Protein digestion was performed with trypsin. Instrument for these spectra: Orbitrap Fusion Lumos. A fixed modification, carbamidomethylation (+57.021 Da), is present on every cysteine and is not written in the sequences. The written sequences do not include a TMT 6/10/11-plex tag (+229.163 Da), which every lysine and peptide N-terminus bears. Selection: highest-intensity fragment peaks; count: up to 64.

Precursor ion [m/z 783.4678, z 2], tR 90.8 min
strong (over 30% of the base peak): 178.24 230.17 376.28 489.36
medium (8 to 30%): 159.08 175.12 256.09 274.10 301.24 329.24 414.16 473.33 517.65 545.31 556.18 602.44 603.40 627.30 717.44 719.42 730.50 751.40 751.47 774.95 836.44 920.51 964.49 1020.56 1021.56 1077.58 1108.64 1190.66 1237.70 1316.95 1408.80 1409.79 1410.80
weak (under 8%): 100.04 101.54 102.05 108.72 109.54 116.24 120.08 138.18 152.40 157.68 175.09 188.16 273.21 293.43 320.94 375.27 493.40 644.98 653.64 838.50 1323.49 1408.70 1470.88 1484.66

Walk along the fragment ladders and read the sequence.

Precursor m/z = 783.4678, charge = 2+, neutral mass = 1564.921 Da.

y ladder (C-terminus first), start = water + proton (19.018):
y1 376.28: +357.26 = K(+229.16)
y2 489.36: +113.08 = L/I
y3 602.44: +113.08 = L/I
y4 730.50: +128.06 = Q
y(n) 1108.64: +378.14 = an unread stretch
Gap between the last y ion and the whole peptide (MH+): 457.29 = a gap (could be D + L/I, or E + V, after taking off the terminal +229.16, in either order)

b ladder as read from the N-terminus, with a proton (1.007) as the base:
b1 329.24: +328.23 = V with the terminal +229.16
b3 545.31: +216.07 = a gap (could be D + T, or E + S, in either order)
b5 836.44: +291.13 = a gap (could be Q + Y, in either order)
b6 964.49: +128.05 = Q
b7 1077.58: +113.09 = L/I
b8 1190.66: +113.08 = L/I
Subtract the last b ion from the whole peptide (MH+, less water): 357.26 = K(+229.16)

Across the two ladders, b 329.24 to the complement of y 1108.64: 129.06 = E
Across the two ladders, b 545.31 to the complement of y 1108.64: 87.01 = S

That gives VES<gap 291.13>QLLK; these steps do not settle the rest. I and L are not distinguished.

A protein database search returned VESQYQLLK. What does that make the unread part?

- QY: calculated 291.122, observed 291.13
Peptide mass: 1564.923 Da (calculated).

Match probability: 0.99
Matched peaks:
y1 376.28
y2 489.36
y3 602.44
y4 730.50
y7 1108.64
y8 1237.70
b1 329.24
b3 545.31
b5 836.44
b6 964.49
b7 1077.58
b8 1190.66
a1 301.24
precursor-17^2+ 774.95
immonium E 102.05
whole tag 230.17